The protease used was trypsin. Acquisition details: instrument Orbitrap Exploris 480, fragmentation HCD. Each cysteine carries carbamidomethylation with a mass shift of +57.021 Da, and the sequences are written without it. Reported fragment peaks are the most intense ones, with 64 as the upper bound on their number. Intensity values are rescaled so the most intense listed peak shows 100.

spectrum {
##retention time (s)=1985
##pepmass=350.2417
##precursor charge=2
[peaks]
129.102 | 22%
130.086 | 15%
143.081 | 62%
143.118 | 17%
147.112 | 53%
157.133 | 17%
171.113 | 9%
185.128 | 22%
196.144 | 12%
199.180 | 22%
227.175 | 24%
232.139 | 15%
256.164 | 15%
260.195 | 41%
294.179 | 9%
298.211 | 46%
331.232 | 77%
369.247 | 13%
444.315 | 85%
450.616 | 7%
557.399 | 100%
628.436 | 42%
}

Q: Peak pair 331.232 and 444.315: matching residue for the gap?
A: The gap equals 113.083 and corresponds to leucine or isoleucine (L/I), which has a residue mass of 113.084.

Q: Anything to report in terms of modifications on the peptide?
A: The answer is no.

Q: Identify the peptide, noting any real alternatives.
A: AALIALK [99%]

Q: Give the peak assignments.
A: [(129.10, "y1-H2O+"), (130.09, "y1-NH3+"), (143.08, "b2+"), (147.11, "y1+"), (157.13, "internal AL-CO"), (185.13, "internal AL"), (199.18, "internal LI-CO"), (227.18, "internal LI"), (256.16, "b3+"), (260.20, "y2+"), (298.21, "internal ALI"), (331.23, "y3+"), (369.25, "b4+"), (444.32, "y4+"), (557.40, "y5+"), (628.44, "y6+")]